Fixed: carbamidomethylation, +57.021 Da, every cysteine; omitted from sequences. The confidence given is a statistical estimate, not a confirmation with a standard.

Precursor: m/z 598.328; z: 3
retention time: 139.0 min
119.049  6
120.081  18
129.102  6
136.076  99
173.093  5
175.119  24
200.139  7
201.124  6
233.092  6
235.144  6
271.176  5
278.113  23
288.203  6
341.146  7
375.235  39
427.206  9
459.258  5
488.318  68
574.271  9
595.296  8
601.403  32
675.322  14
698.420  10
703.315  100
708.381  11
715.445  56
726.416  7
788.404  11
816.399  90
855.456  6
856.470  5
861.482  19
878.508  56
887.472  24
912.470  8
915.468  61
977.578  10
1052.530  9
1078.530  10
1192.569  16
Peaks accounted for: {"175.119": "y_1", "288.203": "y_2", "375.235": "y_3", "488.318": "y_4", "601.403": "y_5", "715.445": "y_6", "878.508": "y_7", "977.578": "y_8", "427.206": "b_3", "574.271": "b_4", "703.315": "b_5", "816.399": "b_6", "915.468": "b_7", "1078.530": "b_8", "1192.569": "b_9", "271.176": "y_2-NH3", "698.420": "y_6-NH3", "861.482": "y_7-NH3", "675.322": "a_5", "788.404": "a_6", "887.472": "a_7", "201.124": "LS internal", "278.113": "YN internal", "120.081": "immonium F", "136.076": "immonium Y"}
Likeliest peptide: (fo)-QNRFEIVYNLLSLR, probable
Theoretical neutral mass: 1791.9632 Da | Intensity explained: 89% | Bond coverage: 11 of 13 | Protein's organism: Mus musculus | Precursor neutral mass: 1791.962 Da | Residues the ladder does not order: Q1-R3

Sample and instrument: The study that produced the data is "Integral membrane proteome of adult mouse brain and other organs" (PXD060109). Sample source (organism): Mus musculus. The sample: genotype: wild type; material: heart; extract: integral membrane fraction (carbonate-extracted); time: adult. Digestion enzyme: trypsin.